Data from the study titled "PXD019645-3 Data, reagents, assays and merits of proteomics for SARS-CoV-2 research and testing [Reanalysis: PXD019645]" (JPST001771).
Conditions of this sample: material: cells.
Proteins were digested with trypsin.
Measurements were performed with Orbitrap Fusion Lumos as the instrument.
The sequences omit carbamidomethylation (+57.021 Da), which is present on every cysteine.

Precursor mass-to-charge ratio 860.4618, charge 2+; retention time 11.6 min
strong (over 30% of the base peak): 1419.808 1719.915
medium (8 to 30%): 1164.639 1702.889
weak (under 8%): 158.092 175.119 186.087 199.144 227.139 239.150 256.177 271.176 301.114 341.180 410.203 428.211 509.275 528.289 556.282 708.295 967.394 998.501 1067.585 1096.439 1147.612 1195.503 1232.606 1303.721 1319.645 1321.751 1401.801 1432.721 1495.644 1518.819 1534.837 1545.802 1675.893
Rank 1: NADVRPPFTYASLIR
Reliability: 99%
Modifications: none | Error: -0.8 ppm | Backbone bonds with an ion: 9 of 14 | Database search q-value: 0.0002 | Neutral mass: 1718.909 Da
What each peak is: precursor = 1719.915; y12 = 1419.808; y10 = 1164.639; y1 = 175.119; b5 = 556.282; b2 = 186.087; b3 = 301.114; y9 = 1067.585; int. VR = 256.177; y11-NH3 = 1303.721; a2 = 158.092; y13 = 1534.837; y2-NH3 = 271.176; b12 = 1319.645; b11 = 1232.606; y10-NH3 = 1147.612; b9 = 998.501; b13 = 1432.721; a5 = 528.289; y12-H2O = 1401.801; b14 = 1545.802